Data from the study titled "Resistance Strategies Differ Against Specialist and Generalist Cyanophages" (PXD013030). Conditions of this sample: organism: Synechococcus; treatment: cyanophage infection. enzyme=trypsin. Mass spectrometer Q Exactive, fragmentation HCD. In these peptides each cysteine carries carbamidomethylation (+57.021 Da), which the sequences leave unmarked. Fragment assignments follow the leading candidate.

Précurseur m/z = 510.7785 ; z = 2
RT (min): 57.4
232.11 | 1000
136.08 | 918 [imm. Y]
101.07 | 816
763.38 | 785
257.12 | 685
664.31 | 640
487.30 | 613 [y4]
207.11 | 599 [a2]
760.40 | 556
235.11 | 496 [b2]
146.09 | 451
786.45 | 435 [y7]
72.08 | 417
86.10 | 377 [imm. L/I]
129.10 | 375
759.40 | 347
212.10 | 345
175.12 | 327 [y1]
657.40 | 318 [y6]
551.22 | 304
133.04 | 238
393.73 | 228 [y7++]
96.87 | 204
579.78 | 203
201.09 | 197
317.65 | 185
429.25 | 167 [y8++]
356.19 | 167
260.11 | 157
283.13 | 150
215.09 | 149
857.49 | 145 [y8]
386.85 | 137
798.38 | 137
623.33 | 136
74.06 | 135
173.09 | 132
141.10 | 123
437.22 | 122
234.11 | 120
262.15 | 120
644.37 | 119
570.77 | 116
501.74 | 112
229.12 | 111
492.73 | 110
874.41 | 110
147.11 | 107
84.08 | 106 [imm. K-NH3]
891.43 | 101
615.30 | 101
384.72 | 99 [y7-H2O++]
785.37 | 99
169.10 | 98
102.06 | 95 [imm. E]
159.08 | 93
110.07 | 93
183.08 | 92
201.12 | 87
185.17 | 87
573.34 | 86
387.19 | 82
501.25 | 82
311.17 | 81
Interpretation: YAEGLPSKR
Estimated probability: 99%
Alternative assignments: none
Modified residues: none
Calculated monoisotopic mass: 1019.5400 Da
Bond coverage: 5 of 8